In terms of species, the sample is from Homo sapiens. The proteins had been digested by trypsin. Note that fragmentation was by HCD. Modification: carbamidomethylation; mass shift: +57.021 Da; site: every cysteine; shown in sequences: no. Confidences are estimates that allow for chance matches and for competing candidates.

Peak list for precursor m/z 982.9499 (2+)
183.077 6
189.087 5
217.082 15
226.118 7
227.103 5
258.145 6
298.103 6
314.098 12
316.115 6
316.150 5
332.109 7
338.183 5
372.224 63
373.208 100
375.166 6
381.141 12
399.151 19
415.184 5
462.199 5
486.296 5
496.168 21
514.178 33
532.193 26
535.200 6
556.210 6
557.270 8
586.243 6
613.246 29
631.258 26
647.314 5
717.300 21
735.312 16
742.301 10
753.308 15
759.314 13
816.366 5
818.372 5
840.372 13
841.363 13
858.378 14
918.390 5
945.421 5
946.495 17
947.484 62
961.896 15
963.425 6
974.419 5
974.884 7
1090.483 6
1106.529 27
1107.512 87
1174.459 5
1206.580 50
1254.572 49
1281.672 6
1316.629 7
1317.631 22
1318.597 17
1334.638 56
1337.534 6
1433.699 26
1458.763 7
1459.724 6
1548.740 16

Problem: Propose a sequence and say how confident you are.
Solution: EADTDVQVCPNYSIPQ[Deamidated]K
Probability: 95%
Not ruled out: none

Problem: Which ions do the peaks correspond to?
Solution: {"b2-H2O": 183.077, "int. DT-CO": 189.087, "int. DT": 217.082, "int. PQ[Deamidated]": 227.103, "y2-H2O": 258.145, "b3-H2O": 298.103, "int. DTD-H2O": 314.098, "b3": 316.115, "int. TDV": 316.150, "int. DTD": 332.109, "y3": 373.208, "int. PNY": 375.166, "b4-H2O": 399.151, "int. PNYS": 462.199, "y4": 486.296, "b5-H2O": 514.178, "b5": 532.193, "int. CPNY": 535.200, "b6-H2O": 613.246, "b6": 631.258, "b7": 759.314, "b8-H2O": 840.372, "b8-NH3": 841.363, "b8": 858.378, "y8": 947.484, "y9-NH3": 1090.483, "y9": 1107.512, "y10": 1206.580, "y11-H2O": 1316.629, "y11-NH3": 1317.631, "y11": 1334.638, "y12": 1433.699, "y13": 1548.740}

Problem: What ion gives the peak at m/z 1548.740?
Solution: m/z 1548.740: y13, the last 13 residues (DVQVCPNYSIPQK), charge 1+.

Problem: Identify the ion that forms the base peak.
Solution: m/z 373.208 corresponds to y3, i.e. the last 3 residues (PQK), charge 1+.